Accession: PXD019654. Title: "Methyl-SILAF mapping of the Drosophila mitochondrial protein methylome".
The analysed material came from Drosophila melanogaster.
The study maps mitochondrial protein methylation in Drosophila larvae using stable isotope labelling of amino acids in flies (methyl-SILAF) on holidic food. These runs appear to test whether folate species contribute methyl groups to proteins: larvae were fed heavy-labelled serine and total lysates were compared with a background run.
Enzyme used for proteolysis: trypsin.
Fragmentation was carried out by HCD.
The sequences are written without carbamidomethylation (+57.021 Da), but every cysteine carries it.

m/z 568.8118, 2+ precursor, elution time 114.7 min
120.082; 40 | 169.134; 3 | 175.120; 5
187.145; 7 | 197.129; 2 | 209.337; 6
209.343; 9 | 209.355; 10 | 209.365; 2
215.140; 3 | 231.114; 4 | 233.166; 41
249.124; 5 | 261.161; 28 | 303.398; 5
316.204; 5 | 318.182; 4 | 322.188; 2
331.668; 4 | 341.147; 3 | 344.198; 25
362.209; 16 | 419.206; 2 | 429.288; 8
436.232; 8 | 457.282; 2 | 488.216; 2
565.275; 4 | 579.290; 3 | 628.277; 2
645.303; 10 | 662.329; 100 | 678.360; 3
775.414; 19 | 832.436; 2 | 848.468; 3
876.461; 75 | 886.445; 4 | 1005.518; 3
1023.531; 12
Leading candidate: IFTLPENFR
How sure: secure
Chemical formula: C54H81N13O14
Mass error: +5.7 ppm
Intensity explained: 86%
Cleavages seen: 8 of 8
Source protein: Persulfide dioxygenase ETHE1, mitochondrial (CG30022;CG30023, Q86PD3)
Residues: 206-214
Residues the ladder does not order: none
Labelled peaks:
y1 175.120
y2 322.188
y3 436.232
y4 565.275
y5 662.329
y5(2+) 331.668
y6 775.414
y7 876.461
y8 1023.531
b2 261.161
b3 362.209
y3-17 419.206
y5-17 645.303
y8-18 1005.518
b3-18 344.198
b4-18 457.282
a2 233.166
int(TL-28) 187.145
int(TL-18) 197.129
int(TL) 215.140
int(FT-18) 231.114
int(FT) 249.124
int(PEN) 341.147
int(PENF) 488.216
imm. F 120.082